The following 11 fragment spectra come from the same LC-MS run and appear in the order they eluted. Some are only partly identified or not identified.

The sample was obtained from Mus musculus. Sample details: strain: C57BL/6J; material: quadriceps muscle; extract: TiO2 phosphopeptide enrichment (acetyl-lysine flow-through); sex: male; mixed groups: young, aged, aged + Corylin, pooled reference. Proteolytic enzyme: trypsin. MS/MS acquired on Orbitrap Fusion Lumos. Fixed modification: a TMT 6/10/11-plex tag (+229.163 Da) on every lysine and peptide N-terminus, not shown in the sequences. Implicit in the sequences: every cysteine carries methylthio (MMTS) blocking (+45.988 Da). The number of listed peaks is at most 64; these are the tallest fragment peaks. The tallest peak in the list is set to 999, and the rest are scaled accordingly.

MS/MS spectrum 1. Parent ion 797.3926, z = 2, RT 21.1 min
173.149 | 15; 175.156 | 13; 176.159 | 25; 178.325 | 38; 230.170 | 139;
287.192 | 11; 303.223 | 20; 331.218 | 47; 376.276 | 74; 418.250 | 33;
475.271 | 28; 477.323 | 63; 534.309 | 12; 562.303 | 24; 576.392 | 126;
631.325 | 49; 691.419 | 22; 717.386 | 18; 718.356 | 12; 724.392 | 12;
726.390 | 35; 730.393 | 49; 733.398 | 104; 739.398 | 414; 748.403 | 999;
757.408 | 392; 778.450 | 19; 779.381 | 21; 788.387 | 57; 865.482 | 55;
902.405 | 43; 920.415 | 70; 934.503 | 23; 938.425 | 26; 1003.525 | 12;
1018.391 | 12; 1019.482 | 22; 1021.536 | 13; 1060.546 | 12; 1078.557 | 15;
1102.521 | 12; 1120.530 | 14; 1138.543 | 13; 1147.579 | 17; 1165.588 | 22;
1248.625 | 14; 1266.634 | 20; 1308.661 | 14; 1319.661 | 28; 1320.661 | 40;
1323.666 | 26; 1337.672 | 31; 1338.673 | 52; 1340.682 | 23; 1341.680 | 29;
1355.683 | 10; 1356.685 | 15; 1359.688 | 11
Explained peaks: 748.403 precursor-H3PO4++, 230.170 cleaved tag, 576.392 y3, 376.276 y1, 920.415 b8-H3PO4, 477.323 y2, 788.387 precursor-H2O++, 865.482 y6, 631.325 b5-H3PO4, 331.218 b1, 418.250 b2, 475.271 b3, 562.303 b4, 934.503 y7-H3PO4, 1019.482 b9-H3PO4, 1165.588 y10-H3PO4, 691.419 y4, 303.223 a1, 778.450 y5, 1078.557 y9-H3PO4, 1120.530 b10-H3PO4, 1021.536 y8-H3PO4, 534.309 a4, 1018.391 b8, 718.356 b6-H3PO4
ID: TSGSS[+79.9663]SSDVTK
Confidence: 95%
Alternatives: none
Elemental formula: C56[13C]8H111N14[15N]2O28P
Monoisotopic mass: 1592.7700 Da
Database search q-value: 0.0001
Taxon: Mus musculus
Measured neutral mass: 1592.771 Da
Order not shown by the fragments: none

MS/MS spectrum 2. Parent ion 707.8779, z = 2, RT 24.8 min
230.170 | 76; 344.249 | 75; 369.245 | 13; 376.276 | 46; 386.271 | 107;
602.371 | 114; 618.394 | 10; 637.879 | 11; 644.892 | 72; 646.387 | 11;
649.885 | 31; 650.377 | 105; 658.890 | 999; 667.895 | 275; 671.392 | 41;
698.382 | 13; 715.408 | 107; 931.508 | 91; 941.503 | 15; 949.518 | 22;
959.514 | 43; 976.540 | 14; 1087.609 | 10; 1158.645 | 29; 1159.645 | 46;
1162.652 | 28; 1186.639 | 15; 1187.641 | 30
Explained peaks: 658.890 precursor-H3PO4++, 602.371 y3, 715.408 b4-H3PO4, 386.271 b1, 931.508 y6-H3PO4, 230.170 cleaved tag, 376.276 y1, 671.392 y4-H3PO4, 941.503 b6-H3PO4, 646.387 b3, 618.394 a3
ID: RPYS[+79.9663]PEK
Confidence: 95%
Alternatives: none
Elemental formula: C55[13C]8H102N13[15N]2O19P
Monoisotopic mass: 1413.7423 Da
Taxon: Mus musculus
Measured neutral mass: 1413.741 Da
Order not shown by the fragments: P2-Y3, P5-E6

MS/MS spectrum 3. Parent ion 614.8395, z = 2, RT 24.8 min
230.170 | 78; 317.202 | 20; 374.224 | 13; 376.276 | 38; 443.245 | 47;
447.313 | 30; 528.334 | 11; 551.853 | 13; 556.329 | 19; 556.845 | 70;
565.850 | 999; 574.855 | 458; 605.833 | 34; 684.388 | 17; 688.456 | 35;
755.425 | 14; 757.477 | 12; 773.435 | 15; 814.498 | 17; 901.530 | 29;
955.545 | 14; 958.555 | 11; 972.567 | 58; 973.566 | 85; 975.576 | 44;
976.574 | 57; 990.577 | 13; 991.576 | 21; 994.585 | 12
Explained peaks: 565.850 precursor-H3PO4++, 230.170 cleaved tag, 443.245 b3-H3PO4, 376.276 y1, 688.456 y4, 605.833 precursor-H2O++, 447.313 y2, 317.202 b1, 556.329 b4-H3PO4, 814.498 y6-H3PO4, 684.388 b5-H3PO4, 755.425 b6-H3PO4, 374.224 b2, 757.477 y5-H3PO4
ID: SGS[+79.9663]IQAK
Confidence: 99%
Alternatives: none
Elemental formula: C44[13C]8H92N11[15N]2O18P
Monoisotopic mass: 1227.6630 Da
Taxon: Mus musculus
Measured neutral mass: 1227.664 Da
Order not shown by the fragments: I4-Q5

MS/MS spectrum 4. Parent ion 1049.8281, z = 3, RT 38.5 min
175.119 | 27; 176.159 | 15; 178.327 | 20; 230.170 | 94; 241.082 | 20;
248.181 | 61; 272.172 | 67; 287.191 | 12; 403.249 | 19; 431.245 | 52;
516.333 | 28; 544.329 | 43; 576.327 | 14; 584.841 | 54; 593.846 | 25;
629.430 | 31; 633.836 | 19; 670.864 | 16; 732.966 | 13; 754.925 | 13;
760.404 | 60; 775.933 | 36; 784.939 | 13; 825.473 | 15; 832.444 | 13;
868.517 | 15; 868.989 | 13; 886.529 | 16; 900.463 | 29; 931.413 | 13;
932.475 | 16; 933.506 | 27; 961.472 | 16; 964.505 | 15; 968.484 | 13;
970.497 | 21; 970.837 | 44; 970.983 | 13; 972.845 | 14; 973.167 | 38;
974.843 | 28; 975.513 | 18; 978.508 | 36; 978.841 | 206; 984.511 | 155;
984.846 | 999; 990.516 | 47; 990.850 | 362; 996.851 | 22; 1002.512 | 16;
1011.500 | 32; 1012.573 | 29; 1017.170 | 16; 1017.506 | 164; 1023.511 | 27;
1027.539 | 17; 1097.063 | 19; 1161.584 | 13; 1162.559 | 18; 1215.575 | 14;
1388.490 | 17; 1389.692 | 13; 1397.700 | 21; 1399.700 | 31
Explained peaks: 230.170 cleaved tag, 272.172 y2, 760.404 b6, 584.841 y8-H3PO4++, 431.245 b3, 544.329 b4, 775.933 y12-H3PO4++, 629.430 y3, 900.463 b8-H3PO4, 1012.573 y7-H3PO4, 516.333 a4, 175.119 y1, 933.506 y15-H3PO4++, 403.249 a3, 670.864 y10-H3PO4++, 886.529 y5, 1017.170 precursor-H3PO4+++, 825.473 y13-H3PO4++, 868.517 y5-H2O, 1215.575 b11-H3PO4, 868.989 y14-H3PO4++, 287.191 b1
ID: GGSISEAS[+79.9663]GEESVPLGDRGS[+79.9663]QEKPR
Confidence: 90%
Alternatives: GGSIS[+79.9663]EASGEESVPLGDRGS[+79.9663]QEKPR, 5%
The fragments leave the site open.
Elemental formula: C118[13C]8H211N35[15N]2O52P2
Monoisotopic mass: 3146.4688 Da
Taxon: Mus musculus
Measured neutral mass: 3146.462 Da
Order not shown by the fragments: G2-S3, S5-E6, A7-S20, Q21-E22

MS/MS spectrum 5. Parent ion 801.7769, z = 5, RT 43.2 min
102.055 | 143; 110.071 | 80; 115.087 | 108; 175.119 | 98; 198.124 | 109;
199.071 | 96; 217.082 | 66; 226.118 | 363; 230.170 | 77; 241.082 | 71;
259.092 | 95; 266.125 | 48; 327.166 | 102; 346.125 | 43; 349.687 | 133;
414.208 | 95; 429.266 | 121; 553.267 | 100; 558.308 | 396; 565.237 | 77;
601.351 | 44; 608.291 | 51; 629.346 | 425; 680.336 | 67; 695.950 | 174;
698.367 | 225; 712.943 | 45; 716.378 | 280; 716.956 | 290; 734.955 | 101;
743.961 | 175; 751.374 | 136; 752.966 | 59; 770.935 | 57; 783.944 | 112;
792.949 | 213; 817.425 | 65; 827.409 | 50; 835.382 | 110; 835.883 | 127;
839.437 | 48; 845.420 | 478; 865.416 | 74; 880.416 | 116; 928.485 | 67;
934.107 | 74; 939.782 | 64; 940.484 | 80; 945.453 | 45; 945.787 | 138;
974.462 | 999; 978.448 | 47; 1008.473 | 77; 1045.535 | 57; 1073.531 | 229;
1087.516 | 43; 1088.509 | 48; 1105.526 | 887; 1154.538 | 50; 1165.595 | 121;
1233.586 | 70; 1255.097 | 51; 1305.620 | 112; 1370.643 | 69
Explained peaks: 974.462 b8, 1105.526 y9, 845.420 b7, 629.346 b5, 558.308 b4, 226.118 y3++, 716.378 b6, 1073.531 b9, 698.367 b6-H2O, 102.055 immonium E, 751.374 y6, 835.883 y14++ isotope, 429.266 b3, 880.416 y7, 835.382 y14++, 327.166 internal PQT, 553.267 y9++, 175.119 y1, 199.071 internal SE-H2O, 259.092 internal EE, 110.071 immonium H, 565.237 internal PSDHQ, 1008.473 y8, 230.170 cleaved tag, 241.082 internal EE-H2O, 1233.586 y10, 1370.643 y11, 680.336 y5, 217.082 internal SE, 817.425 a7, 1045.535 a9, 608.291 y10-H2O++, 1154.538 y21-H3PO4++, 827.409 b7-H2O, 266.125 internal HQ, 1088.509 y9-NH3, 601.351 a5, 1087.516 y9-H2O, 346.125 internal SEE
ID: AGAEASEEVPQTSLSSARPGT[+79.9663]PSDHQPQEATQFER
Confidence: 35%
Alternatives: AGAEASEEVPQTSLSS[+79.9663]ARPGTPSDHQPQEATQFER, 25%; AGAEASEEVPQTSLS[+79.9663]SARPGTPSDHQPQEATQFER, 25%; AGAEASEEVPQTS[+79.9663]LSSARPGTPSDHQPQEATQFER, 5%
The fragments leave the site open.
Taxon: Mus musculus
Measured neutral mass: 4003.848 Da

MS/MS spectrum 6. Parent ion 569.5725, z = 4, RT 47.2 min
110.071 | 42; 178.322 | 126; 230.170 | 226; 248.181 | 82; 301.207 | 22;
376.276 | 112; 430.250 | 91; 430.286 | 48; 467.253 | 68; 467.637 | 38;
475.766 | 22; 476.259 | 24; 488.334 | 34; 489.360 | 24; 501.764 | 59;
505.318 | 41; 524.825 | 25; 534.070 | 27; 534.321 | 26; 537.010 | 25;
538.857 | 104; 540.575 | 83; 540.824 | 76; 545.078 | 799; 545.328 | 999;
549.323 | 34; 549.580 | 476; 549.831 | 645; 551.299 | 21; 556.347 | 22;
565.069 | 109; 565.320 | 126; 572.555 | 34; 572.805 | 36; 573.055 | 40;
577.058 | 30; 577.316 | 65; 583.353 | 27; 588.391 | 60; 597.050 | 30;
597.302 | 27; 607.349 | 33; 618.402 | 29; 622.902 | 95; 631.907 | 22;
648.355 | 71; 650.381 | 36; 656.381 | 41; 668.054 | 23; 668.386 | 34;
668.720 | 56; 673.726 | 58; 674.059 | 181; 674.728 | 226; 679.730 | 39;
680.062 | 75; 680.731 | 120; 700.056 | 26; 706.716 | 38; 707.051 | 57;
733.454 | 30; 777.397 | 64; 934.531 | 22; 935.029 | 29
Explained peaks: 545.328 precursor-H3PO4++++ isotope, 545.078 precursor-H3PO4++++, 230.170 cleaved tag, 565.320 precursor-NH3++++, 376.276 y1, 565.069 precursor-H2O++++, 538.857 y5++, 622.902 y7-H3PO4++, 430.250 b2, 648.355 b4, 467.253 b6++, 577.316 b3, 777.397 b5, 588.391 y6++, 501.764 b7-H3PO4++, 505.318 y2, 488.334 y4++, 549.323 a3, 618.402 y3, 301.207 b1, 551.299 b8-H3PO4++
ID: AEFAERS[+79.9663]VTKLEK
Confidence: 99%
Alternatives: none
Elemental formula: C90[13C]12H171N21[15N]3O31P
Monoisotopic mass: 2274.2593 Da
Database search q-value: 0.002
Taxon: Mus musculus
Measured neutral mass: 2274.261 Da
Order not shown by the fragments: none

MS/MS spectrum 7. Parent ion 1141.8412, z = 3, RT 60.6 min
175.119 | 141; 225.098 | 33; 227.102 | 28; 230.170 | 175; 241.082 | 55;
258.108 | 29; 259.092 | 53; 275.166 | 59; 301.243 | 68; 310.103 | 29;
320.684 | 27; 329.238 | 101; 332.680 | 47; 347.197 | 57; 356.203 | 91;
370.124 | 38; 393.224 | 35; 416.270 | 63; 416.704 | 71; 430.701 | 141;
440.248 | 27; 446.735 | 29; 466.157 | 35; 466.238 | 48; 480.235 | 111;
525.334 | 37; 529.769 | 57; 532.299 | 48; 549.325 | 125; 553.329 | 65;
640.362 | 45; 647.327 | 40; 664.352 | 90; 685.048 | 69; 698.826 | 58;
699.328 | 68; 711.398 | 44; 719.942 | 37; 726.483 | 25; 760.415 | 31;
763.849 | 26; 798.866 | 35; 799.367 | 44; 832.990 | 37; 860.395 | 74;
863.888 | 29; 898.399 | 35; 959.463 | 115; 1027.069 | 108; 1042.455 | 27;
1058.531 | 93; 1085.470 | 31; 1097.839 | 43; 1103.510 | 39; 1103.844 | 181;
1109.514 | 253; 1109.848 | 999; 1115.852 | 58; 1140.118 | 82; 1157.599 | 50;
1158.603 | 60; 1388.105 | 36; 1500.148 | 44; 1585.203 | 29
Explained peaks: 230.170 cleaved tag, 175.119 y1, 430.701 b6++, 549.325 y4, 959.463 b7, 480.235 b7++, 329.238 b1, 1058.531 b8, 356.203 b5++, 664.352 y5, 860.395 b6, 699.328 y13++ isotope, 301.243 a1, 553.329 b3, 416.270 b2, 1158.603 b9 isotope, 275.166 y4++, 698.826 y13++, 347.197 b5-H2O++, 529.769 b8++, 1157.599 b9, 532.299 y4-NH3, 332.680 y5++, 640.362 b4, 711.398 b5, 799.367 y15++ isotope, 647.327 y5-NH3, 525.334 a3, 798.866 y15++, 446.735 y7++, 320.684 b4++
ID: VSHSACVVVS[+79.9663]GTESEAESSSGGELDDAFRR
Confidence: 45%
Alternatives: VSHSACVVVSGTES[+79.9663]EAESSSGGELDDAFRR, 30%; VSHSACVVVSGT[+79.9663]ESEAESSSGGELDDAFRR, 20%
The fragments leave the site open.
Taxon: Mus musculus
Measured neutral mass: 3422.502 Da

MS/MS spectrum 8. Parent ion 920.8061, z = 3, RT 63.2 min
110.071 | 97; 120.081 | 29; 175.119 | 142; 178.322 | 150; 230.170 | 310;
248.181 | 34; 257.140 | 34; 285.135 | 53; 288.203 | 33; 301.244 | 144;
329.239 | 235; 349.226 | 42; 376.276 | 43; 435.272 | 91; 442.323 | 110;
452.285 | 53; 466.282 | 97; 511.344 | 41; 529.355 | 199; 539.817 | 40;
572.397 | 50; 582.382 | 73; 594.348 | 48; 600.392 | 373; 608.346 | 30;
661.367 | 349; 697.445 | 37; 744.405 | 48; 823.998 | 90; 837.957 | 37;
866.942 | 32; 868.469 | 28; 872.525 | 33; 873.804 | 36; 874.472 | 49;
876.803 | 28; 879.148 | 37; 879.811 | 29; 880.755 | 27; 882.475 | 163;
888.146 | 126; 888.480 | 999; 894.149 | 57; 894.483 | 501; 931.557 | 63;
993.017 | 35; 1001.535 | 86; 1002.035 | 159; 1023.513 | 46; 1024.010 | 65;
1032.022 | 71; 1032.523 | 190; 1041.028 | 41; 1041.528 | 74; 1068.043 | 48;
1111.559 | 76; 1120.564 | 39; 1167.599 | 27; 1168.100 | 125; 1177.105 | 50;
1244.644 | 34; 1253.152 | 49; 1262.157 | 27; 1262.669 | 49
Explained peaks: 600.392 b4, 661.367 y5, 230.170 cleaved tag, 329.239 b1, 529.355 b3, 1002.035 b16-H3PO4++ isotope, 301.244 a1, 175.119 y1, 888.146 precursor-H3PO4+++, 442.323 b2, 110.071 immonium H, 466.282 b7++, 435.272 y3, 1001.535 b16-H3PO4++, 582.382 b4-H2O, 1032.022 y17-H3PO4++, 931.557 b7, 285.135 internal HF, 572.397 a4, 744.405 y6-H3PO4, 511.344 b3-H2O, 539.817 b8++, 697.445 b5, 257.140 internal HF-CO, 288.203 y2, 608.346 b9++, 120.081 immonium F, 1167.599 y20-H3PO4++
ID: VLSAPPHFHFGQTNRT[+79.9663]PEFLR
Confidence: 95%
Alternatives: none
Elemental formula: C121[13C]4H188N34[15N]O34P
Monoisotopic mass: 2759.3900 Da
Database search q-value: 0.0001
Taxon: Mus musculus
Measured neutral mass: 2759.396 Da
Order not shown by the fragments: P6-H7, F10-T16, P17-E18

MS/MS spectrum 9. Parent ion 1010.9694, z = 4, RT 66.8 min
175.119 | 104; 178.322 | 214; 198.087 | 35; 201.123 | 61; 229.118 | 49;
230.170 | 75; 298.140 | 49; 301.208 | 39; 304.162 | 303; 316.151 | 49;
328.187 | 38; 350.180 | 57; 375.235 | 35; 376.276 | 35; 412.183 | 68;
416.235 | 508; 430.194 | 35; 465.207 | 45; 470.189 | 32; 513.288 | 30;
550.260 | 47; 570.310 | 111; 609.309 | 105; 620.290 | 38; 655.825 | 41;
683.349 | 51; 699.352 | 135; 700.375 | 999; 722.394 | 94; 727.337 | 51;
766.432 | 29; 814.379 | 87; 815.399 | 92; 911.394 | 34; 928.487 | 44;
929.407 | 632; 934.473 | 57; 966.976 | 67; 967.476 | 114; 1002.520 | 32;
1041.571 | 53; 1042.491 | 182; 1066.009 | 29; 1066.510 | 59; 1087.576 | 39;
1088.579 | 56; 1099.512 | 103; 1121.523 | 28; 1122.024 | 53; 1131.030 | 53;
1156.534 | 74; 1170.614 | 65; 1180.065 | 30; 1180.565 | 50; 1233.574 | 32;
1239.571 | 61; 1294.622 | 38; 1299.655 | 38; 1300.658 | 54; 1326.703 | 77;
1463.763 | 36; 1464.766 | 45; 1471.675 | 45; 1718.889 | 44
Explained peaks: 700.375 y6, 929.407 b7, 416.235 b2, 1042.491 b8, 699.352 b5, 967.476 y17++ isotope, 570.310 b4, 175.119 y1, 1099.512 b9, 815.399 y7, 814.379 b6, 1326.703 y12, 230.170 cleaved tag, 1156.534 b10, 966.976 y17++, 1170.614 y10, 1239.571 b11-H2O, 201.123 internal TV, 1066.510 y19-H3PO4++ isotope, 1041.571 y9, 683.349 y6-NH3, 1180.565 y21-H3PO4++ isotope, 298.140 internal TVD-H2O, 316.151 internal TVD, 229.118 internal DL, 1464.766 y13 isotope, 1471.675 b13, 928.487 y8, 301.208 b1, 328.187 internal VDI, 1463.763 y13, 375.235 y3, 911.394 b7-H2O, 470.189 internal EPEN, 513.288 b3, 1180.065 y21-H3PO4++, 1066.009 y19-H3PO4++
ID: ADPGEDDLGGTVDIVES[+79.9663]EPENEHGVELLDPNNSIR
Confidence: 90%
Alternatives: ADPGEDDLGGT[+79.9663]VDIVESEPENEHGVELLDPNNSIR, 5%
The fragments leave the site open.
Elemental formula: C163[13C]4H264N44[15N]O69P
Monoisotopic mass: 4039.8375 Da
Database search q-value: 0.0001
Taxon: Mus musculus
Measured neutral mass: 4039.848 Da
Order not shown by the fragments: T11-D13, I14-E18, P19-E22, G24-V25, P30-N32, S33-I34

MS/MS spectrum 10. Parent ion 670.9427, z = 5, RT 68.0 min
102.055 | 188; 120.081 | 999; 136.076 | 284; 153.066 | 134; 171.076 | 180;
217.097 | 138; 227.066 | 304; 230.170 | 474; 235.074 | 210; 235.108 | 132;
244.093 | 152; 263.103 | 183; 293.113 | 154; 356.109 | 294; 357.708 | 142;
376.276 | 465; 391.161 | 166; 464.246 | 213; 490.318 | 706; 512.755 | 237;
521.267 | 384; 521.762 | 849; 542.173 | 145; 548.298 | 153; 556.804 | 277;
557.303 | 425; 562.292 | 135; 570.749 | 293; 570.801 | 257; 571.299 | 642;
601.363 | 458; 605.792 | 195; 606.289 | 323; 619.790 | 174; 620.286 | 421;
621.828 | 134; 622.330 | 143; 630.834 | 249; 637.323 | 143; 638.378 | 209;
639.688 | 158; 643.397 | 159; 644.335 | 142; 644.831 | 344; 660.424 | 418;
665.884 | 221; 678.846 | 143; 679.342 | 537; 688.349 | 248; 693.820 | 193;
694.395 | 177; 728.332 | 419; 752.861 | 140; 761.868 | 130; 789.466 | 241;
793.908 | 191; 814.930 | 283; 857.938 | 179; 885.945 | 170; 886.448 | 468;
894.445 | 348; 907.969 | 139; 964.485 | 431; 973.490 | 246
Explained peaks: 490.318 y2, 230.170 cleaved tag, 376.276 y1, 601.363 b7++, 660.424 y4, 136.076 immonium Y, 814.930 b12-H3PO4++, 973.490 b15-H3PO4++, 789.466 y5, 665.884 b8++, 102.055 immonium E, 694.395 b9++, 643.397 y4-NH3, 244.093 internal EGG
ID: EGKLSLDEGGS[+79.9663]DTESLYEIEGLNK
Confidence: 50%
Alternatives: EGKLSLDEGGSDTESLY[+79.9663]EIEGLNK, 25%; EGKLSLDEGGSDTES[+79.9663]LYEIEGLNK, 10%; EGKLSLDEGGSDT[+79.9663]ESLYEIEGLNK, 5%
The fragments leave the site open.
Taxon: Mus musculus
Measured neutral mass: 3349.677 Da

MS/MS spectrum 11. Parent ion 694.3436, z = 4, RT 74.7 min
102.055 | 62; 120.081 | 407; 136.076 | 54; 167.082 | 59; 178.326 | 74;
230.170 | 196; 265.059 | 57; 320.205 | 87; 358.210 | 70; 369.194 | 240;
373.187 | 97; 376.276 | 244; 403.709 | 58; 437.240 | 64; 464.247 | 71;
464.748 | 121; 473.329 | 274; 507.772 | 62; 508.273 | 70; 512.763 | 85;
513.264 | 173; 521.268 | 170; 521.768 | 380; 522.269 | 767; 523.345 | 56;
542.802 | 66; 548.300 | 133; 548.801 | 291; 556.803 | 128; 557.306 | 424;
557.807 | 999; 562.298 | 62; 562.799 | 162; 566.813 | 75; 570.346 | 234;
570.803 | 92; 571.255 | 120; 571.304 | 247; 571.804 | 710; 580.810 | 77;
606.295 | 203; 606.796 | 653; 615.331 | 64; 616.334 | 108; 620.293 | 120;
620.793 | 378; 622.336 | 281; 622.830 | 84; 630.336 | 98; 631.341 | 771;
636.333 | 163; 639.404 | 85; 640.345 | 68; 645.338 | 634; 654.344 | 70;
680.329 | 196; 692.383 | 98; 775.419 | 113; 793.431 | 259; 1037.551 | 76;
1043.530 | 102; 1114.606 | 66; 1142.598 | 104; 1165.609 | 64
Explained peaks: 120.081 immonium F, 473.329 y2, 793.431 b5, 376.276 y1, 369.194 y4++, 230.170 cleaved tag, 775.419 b5-H2O, 692.383 b4, 320.205 y4-H3PO4++, 639.404 y4-H3PO4, 1037.551 b7, 1165.609 b8, 102.055 immonium E, 403.709 y5-H2O++
ID: IDFSTPFQVEEVDDVSPS[+79.9663]PK
Confidence: 85%
Alternatives: other, 15%
Elemental formula: C116[13C]8H191N24[15N]2O43P
Monoisotopic mass: 2773.3505 Da
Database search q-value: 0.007
Taxon: Mus musculus
Measured neutral mass: 2773.345 Da
Order not shown by the fragments: I1-S4, P6-F7, V9-S16, P17-S18